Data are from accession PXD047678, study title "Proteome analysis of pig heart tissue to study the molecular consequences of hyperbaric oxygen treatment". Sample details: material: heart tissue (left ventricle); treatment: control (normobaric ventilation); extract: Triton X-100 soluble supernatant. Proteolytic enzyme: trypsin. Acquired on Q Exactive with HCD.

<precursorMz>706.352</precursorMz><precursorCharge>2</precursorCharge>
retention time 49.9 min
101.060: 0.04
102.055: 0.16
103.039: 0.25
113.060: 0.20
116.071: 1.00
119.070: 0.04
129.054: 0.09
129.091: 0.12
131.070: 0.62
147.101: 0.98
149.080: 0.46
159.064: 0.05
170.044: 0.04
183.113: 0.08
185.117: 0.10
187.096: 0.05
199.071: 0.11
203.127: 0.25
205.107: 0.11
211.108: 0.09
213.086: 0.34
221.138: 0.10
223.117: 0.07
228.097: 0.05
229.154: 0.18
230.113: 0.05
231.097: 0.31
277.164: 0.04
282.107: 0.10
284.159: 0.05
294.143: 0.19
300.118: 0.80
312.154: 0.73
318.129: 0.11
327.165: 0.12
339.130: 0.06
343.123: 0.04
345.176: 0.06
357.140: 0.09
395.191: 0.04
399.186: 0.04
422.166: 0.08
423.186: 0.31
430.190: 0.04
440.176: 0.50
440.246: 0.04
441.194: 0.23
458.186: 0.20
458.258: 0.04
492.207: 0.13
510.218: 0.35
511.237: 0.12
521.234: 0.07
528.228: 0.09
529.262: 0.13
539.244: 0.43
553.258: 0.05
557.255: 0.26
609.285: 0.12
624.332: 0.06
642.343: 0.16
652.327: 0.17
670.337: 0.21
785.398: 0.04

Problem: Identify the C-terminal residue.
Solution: Residue: proline (P).

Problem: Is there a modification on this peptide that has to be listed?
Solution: Yes, report cyclisation to pyroglutamate on the N-terminus.

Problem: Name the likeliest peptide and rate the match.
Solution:
- (pyro)-QVTESVPDSGTVLP: 99%

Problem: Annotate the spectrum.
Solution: 102.06 [imm(E)] | 116.07 [y_1] | 183.11 [a_2] | 211.11 [b_2] | 229.15 [y_2] | 282.11 [int(PDS-H2O)] | 284.16 [a_3] | 294.14 [b_3-H2O] | 300.12 [int(PDS)] | 312.15 [b_3] | 318.13 [int(TES)] | 345.18 [int(SGTV)] | 357.14 [int(PDSG)] | 399.19 [int(SVPD)] | 423.19 [b_4-H2O] | 441.19 [b_4] | 458.19 [int(PDSGT)] | 510.22 [b_5-H2O] | 528.23 [b_5] | 557.26 [int(PDSGTV)] | 609.29 [b_6-H2O] | 670.34 [y_7-H2O] | 785.40 [y_8]

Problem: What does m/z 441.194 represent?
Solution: The peak at m/z 441.194 belongs to b_4, i.e. the first 4 residues (QVTE), charge 1+.

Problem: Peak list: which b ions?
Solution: b2, b3, b4 and b5.